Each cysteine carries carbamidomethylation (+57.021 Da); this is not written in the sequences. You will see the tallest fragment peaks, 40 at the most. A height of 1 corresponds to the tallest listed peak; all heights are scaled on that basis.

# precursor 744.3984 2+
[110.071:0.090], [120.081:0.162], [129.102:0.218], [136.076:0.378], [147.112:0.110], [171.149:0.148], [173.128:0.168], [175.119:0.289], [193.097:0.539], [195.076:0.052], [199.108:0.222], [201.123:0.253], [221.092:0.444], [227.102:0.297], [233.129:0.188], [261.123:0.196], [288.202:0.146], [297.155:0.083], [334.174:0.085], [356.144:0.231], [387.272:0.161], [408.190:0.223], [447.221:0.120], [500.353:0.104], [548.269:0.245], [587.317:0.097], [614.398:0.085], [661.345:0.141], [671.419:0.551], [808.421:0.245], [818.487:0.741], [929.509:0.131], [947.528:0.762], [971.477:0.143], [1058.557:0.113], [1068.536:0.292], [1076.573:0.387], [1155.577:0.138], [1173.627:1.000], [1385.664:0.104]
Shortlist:
1. LSNPEEFGNIVVR(+14.02), 0.40
Measured neutral mass: 1486.782 Da
Fragment annotation:
immonium F 120.081
a2 173.128
int. PE-28 199.108
b2 201.123
int. PE 227.102
y2 288.202
b3-18 297.155
int. PEE 356.144
y3 387.272
y4 500.353
y10^2 587.317
y5 614.398
y6 671.419
y7 818.487
y8 947.528
y9-18 1058.557
y9 1076.573
y10 1173.627

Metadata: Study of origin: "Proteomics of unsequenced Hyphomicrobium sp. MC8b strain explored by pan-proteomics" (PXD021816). Source species: Hyphomicrobium sp. MC8b. Sample conditions: strain: MC8b; material: cells; medium: mineral minimal medium; time: exponential phase; genome: PRJEB40967. Proteins were subjected to digestion with trypsin. The mass spectrometer used for acquisition was Q Exactive HF.